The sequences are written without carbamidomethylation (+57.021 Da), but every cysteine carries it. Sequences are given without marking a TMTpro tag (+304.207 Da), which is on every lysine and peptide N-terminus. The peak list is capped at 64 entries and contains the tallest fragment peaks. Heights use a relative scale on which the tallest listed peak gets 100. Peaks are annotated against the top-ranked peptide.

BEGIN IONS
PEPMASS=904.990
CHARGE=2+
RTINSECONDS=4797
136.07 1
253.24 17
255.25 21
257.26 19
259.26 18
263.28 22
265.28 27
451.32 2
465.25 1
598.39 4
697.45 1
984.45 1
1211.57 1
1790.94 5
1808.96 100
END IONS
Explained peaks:
  451.32 y1 +K
  598.39 y2 +F
  697.45 y3 +V
  465.25 b1 +C
  984.45 b5
  1211.57 b7 +QV
  1808.96 prec
  136.07 imm(Y)
Interpretation: CYNNQQVFK
ID confidence: fairly confident
Next best: none
PTMs: only the fixed ones
Elemental formula: C68[13C]14H127N17[15N]4O22S
Theoretical neutral mass: 1807.9536 Da
Share of listed intensity explained: 47%
Bonds covered: 5 of 8
Protein match: Squalene synthase (Fdft1, G3H0L7)
Location: 303-311
Protein's organism: Cricetulus griseus
Measured neutral mass: 1807.965 Da
Order not shown by the fragments: Y2-Q5

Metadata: Species: Cricetulus griseus. Conditions of this sample: run type: fraction series; strain: CHO-K1 GS; material: cells; extract: tryptic peptides, high pH reversed-phase fraction; fraction: fraction 3. The digestion used trypsin. Measurements were performed with timsTOF Pro as the instrument.